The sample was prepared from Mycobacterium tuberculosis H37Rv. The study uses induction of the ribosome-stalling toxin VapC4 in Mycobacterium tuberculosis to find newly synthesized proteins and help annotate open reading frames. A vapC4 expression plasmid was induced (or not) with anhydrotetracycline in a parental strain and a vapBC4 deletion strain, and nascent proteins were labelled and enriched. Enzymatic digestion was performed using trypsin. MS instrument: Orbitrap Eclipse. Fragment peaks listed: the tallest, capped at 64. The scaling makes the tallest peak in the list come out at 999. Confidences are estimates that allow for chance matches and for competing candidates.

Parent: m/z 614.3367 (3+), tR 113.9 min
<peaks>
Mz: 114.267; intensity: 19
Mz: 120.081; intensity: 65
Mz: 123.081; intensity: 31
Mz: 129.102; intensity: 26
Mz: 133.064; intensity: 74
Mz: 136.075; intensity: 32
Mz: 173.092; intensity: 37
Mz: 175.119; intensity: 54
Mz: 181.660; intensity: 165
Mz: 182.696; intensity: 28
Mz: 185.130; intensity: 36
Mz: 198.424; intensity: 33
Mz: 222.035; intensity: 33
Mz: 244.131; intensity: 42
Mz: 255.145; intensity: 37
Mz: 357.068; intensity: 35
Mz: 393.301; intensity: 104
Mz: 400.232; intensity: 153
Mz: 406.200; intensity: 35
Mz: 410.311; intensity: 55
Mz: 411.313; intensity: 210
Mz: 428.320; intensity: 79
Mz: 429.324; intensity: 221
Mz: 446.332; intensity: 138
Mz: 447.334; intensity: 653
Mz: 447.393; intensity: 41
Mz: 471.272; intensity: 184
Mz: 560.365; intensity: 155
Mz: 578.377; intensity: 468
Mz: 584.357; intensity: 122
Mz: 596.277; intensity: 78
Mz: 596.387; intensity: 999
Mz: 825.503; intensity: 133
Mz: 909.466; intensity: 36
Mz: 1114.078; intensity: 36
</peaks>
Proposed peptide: TAALMAASAEVGALLAGAPR - probable
Calculated monoisotopic mass: 1839.9877 Da
Bonds covered: 7 of 19
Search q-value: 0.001
Protein: (2E,6E)-farnesyl diphosphate synthase (Rv3398c, P9WKH1)
Position in protein: 202-221
Taxon: Mycobacterium tuberculosis
Observed mass: 1839.988 Da
Stretches of unproven order: T1-A2, L4-V11, G12-L14, G17-P19
Fragment annotation:
<peaks>
Mz: 114.267; intensity: 19; id: ?
Mz: 120.081; intensity: 65; id: ?
Mz: 123.081; intensity: 31; id: ?
Mz: 129.102; intensity: 26; id: ?
Mz: 133.064; intensity: 74; id: ?
Mz: 136.075; intensity: 32; id: ?
Mz: 173.092; intensity: 37; id: b2
Mz: 175.119; intensity: 54; id: y1
Mz: 181.660; intensity: 165; id: ?
Mz: 182.696; intensity: 28; id: ?
Mz: 185.130; intensity: 36; id: ?
Mz: 198.424; intensity: 33; id: ?
Mz: 222.035; intensity: 33; id: ?
Mz: 244.131; intensity: 42; id: b3
Mz: 255.145; intensity: 37; id: y2-NH3
Mz: 357.068; intensity: 35; id: ?
Mz: 393.301; intensity: 104; id: ?
Mz: 400.232; intensity: 153; id: y4
Mz: 406.200; intensity: 35; id: ?
Mz: 410.311; intensity: 55; id: ?
Mz: 411.313; intensity: 210; id: ?
Mz: 428.320; intensity: 79; id: ?
Mz: 429.324; intensity: 221; id: ?
Mz: 446.332; intensity: 138; id: ?
Mz: 447.334; intensity: 653; id: ?
Mz: 447.393; intensity: 41; id: ?
Mz: 471.272; intensity: 184; id: y5
Mz: 560.365; intensity: 155; id: ?
Mz: 578.377; intensity: 468; id: ?
Mz: 584.357; intensity: 122; id: y6
Mz: 596.277; intensity: 78; id: ?
Mz: 596.387; intensity: 999; id: ?
Mz: 825.503; intensity: 133; id: y9
Mz: 909.466; intensity: 36; id: ?
Mz: 1114.078; intensity: 36; id: ?
</peaks>